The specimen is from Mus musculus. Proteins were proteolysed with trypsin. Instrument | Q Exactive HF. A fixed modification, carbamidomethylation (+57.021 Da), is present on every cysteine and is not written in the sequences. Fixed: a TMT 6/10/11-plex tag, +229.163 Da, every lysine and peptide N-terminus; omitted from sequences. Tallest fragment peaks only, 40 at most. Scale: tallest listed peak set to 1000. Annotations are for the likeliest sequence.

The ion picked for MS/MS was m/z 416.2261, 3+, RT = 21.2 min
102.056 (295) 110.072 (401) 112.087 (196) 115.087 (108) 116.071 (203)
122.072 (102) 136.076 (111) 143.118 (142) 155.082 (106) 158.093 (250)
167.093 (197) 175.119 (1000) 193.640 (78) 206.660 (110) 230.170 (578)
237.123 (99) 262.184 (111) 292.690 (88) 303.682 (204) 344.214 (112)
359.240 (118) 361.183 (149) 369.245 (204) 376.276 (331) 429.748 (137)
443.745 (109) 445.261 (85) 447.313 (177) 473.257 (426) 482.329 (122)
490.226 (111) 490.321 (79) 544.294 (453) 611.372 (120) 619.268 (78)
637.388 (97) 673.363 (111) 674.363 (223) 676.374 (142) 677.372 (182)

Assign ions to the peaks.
{"y1 +R": 175.119, "y3 +AD": 361.183, "y4 +E": 490.226, "y5 +E": 619.268, "b1++ +R": 193.640, "b5++": 443.745, "y1-NH3": 158.093, "b2-NH3": 482.329, "b3-NH3": 611.372, "Imm-E": 102.056, "Imm-R-NH3": 112.087, "whole tag": 230.170}

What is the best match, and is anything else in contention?
RLEEEADR - very strong

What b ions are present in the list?
b1 and b5.

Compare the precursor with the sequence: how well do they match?
With a calculated m/z of 416.2245, the error comes to +3.9 ppm.

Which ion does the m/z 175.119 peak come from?
m/z 175.119 is labelled y1, which refers to the last residue (R), charge 1+.

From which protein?
Cullin-4A (Cul4a, Q3TCH7), residues 266 to 273 (shared; other genes: 1).